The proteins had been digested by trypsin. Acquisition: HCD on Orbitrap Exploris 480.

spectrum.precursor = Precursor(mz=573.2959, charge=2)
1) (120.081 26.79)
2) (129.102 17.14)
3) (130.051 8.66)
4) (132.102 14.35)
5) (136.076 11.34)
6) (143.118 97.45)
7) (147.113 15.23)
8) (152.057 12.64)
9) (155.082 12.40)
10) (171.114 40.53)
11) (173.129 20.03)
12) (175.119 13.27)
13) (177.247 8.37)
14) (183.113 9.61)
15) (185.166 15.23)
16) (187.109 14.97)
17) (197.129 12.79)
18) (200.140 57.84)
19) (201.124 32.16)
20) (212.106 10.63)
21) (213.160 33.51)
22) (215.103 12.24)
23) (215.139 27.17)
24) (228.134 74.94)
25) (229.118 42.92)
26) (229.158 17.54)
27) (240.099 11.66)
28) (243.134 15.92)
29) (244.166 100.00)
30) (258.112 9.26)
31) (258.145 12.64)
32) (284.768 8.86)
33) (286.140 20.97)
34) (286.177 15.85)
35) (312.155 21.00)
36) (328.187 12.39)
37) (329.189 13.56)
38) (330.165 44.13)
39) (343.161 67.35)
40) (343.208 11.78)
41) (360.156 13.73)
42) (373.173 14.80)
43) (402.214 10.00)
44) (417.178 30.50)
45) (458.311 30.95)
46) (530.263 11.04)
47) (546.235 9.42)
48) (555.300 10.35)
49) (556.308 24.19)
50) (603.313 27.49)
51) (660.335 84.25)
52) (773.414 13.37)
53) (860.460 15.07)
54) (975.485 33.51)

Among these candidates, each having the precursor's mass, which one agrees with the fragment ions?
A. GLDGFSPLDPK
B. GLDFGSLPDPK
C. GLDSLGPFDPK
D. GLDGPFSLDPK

Answer: C
Matched fragment ions of the b and y series: 8 for A, 6 for B, 10 for C and 8 for D.

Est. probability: 99%
Peak identities: 147.113 [y1], 244.166 [y2], 603.313 [y5], 660.335 [y6], 773.414 [y7], 860.460 [y8], 975.485 [y9], 171.114 [b2], 286.140 [b3], 373.173 [b4], 129.102 [y1-H2O], 143.118 [a2], 258.145 [a3], 360.156 [internal PFD], 417.178 [internal GPFD], 120.081 [Imm-F]